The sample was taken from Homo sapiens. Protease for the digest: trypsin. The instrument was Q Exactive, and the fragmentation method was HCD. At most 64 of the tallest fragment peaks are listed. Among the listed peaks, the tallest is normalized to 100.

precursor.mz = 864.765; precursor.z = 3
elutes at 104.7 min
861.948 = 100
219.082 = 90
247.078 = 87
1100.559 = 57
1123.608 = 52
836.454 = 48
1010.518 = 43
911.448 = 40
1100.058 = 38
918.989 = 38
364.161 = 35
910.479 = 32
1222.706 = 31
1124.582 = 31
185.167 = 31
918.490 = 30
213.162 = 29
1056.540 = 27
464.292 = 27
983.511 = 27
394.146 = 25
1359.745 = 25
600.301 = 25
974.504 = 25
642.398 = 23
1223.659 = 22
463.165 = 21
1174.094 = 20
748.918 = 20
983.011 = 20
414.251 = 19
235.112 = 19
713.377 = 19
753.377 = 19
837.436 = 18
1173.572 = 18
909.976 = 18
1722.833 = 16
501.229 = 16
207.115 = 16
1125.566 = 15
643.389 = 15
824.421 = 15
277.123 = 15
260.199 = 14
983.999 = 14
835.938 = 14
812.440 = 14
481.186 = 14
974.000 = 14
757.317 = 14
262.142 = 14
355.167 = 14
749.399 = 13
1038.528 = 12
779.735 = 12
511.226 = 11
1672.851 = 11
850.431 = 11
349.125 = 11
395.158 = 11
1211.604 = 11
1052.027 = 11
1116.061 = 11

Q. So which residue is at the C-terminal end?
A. It is lysine (K).

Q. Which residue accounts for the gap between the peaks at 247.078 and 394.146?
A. The gap is 147.068, which matches phenylalanine (F), residue mass 147.068.

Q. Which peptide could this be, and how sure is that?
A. DMFSFEIPEHHVIVSASSDGFIK
Estimated probability: 0.99
Also possible: n/a

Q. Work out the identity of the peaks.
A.
185.167	internal VI-28
213.162	internal VI
219.082	a2
247.078	b2
260.199	y2
364.161	internal PEH
394.146	b3
463.165	b4-18
464.292	y4
713.377	internal PEHHVI
753.377	y7
824.421	y8
861.948	y16^2+
909.976	y17-17^2+
910.479	y17-17^2+ M+1
911.448	y9
918.490	y17^2+
918.989	y17^2+ M+1
974.000	y18-18^2+
974.504	y18-17^2+
983.011	y18^2+
983.511	y18^2+ M+1
1010.518	y10
1056.540	y19^2+
1100.058	y20^2+
1100.559	y20^2+ M+1
1123.608	y11
1173.572	y21^2+
1359.745	y13